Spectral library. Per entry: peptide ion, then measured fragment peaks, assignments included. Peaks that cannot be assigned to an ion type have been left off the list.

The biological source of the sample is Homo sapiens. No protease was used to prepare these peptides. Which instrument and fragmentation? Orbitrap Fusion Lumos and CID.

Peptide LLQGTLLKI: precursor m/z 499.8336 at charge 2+
MZ 199.181 INT 335 = a2 / MZ 227.175 INT 284 = b2 / MZ 260.197 INT 312 = y2 / MZ 355.233 INT 180 = b3 / MZ 355.270 INT 133 = y3-H2O /
MZ 373.282 INT 60 = y3 / MZ 377.743 INT 155 = y7-H2O++ / MZ 386.749 INT 155 = y7++ / MZ 434.287 INT 382 = b8++ / MZ 513.302 INT 157 = b5 /
MZ 587.411 INT 116 = y5 / MZ 609.360 INT 40 = b6-NH3 / MZ 626.385 INT 148 = b6 / MZ 644.434 INT 498 = y6 / MZ 721.459 INT 216 = b7-H2O /
MZ 739.470 INT 704 = b7 / MZ 754.482 INT 66 = y7-H2O / MZ 755.466 INT 154 = y7-NH3 / MZ 772.492 INT 999 = y7 / MZ 867.567 INT 494 = b8
Probability: 99%